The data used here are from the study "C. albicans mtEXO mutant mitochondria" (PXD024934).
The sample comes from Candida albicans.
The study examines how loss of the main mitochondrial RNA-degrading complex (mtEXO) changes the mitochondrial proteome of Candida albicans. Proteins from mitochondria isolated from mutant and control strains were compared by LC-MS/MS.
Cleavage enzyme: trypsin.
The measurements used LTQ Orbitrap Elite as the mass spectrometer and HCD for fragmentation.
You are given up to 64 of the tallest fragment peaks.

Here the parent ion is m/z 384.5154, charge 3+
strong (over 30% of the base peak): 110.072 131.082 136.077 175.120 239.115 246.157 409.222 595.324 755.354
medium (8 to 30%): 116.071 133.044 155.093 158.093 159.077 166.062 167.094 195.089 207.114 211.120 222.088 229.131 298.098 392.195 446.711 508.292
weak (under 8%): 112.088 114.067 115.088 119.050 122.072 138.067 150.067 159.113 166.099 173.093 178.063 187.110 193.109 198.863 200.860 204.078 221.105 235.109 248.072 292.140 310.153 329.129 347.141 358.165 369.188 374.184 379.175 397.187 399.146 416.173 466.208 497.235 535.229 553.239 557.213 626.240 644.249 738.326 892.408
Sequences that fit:
1. SATHC[Carbamidomethyl]SVYAR (prob. 0.99)
Modifications: carbamidomethylation on C5
Formula: C47H74N16O16S
Theoretical neutral mass: 1150.5189 Da
Mass error: +4.7 ppm
Cleavages seen: 8 of 9
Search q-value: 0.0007
Protein: Acyl-coenzyme A oxidase (POX1-3, Q5AJD9)
Precursor neutral mass: 1150.524 Da
Termini: one end was not made by the enzyme
Annotated peaks: imm. H 110.072 | imm. R-NH3 112.088 | a2 131.082 | imm. C(cam) 133.044 | imm. Y 136.077 | y1-NH3 158.093 | b2 159.077 | int(SV-CO) 159.113 | int(AT) 173.093 | y1 175.120 | int(SV) 187.110 | int(YA-CO) 207.114 | int(TH-CO) 211.120 | int(TH-H2O) 221.105 | y2-NH3 229.131 | int(YA) 235.109 | int(TH) 239.115 | y2 246.157 | int(C[Carbamidomethyl]S) 248.072 | int(ATH-H2O) 292.140 | int(HC[Carbamidomethyl]) 298.098 | int(ATH) 310.153 | int(C[Carbamidomethyl]SV-H2O) 329.129 | int(C[Carbamidomethyl]SV) 347.141 | a4 369.188 | b4-H2O 379.175 | y3-NH3 392.195 | b4 397.187 | int(THC[Carbamidomethyl]) 399.146 | y3 409.222 | y7++ 446.711 | y8++ 497.235 | y4 508.292 | b5 557.213 | y5 595.324 | b6-H2O 626.240 | b6 644.249 | y6-NH3 738.326 | y6 755.354 | y7 892.408